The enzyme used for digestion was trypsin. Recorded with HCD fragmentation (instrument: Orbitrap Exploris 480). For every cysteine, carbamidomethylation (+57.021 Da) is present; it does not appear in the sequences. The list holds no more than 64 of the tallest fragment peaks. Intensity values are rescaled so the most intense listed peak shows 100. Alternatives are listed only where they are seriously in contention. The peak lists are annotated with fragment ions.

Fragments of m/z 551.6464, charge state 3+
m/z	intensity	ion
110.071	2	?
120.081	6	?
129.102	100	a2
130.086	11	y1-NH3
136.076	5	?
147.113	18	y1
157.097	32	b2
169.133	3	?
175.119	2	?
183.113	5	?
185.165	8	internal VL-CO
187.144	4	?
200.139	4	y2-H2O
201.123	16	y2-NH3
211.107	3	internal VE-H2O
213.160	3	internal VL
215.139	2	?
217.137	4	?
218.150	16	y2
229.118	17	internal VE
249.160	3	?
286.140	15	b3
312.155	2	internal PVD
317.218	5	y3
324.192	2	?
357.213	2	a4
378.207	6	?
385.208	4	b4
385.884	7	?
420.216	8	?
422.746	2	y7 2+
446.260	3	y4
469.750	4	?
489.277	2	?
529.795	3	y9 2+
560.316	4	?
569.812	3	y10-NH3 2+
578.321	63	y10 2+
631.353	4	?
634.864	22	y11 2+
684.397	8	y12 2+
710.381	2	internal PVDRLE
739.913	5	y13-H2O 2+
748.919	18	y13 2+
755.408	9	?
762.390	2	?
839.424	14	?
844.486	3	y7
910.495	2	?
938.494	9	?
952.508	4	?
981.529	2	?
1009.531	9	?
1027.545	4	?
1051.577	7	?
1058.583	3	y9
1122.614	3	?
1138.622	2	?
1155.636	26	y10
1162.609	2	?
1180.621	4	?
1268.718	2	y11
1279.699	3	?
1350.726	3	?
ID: GVEVLPVDRLEEVAK
Estimated probability: 0.99
PTMs: none; Elemental formula: C73H125N19O24; Precursor error: +1.7 ppm; Backbone bonds with an ion: 10 of 14; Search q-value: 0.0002; Precursor neutral mass: 1651.917 Da; Termini: one end was not made by the enzyme; Residues whose order the peaks leave open: G1-V2, V7-D8, R9-E11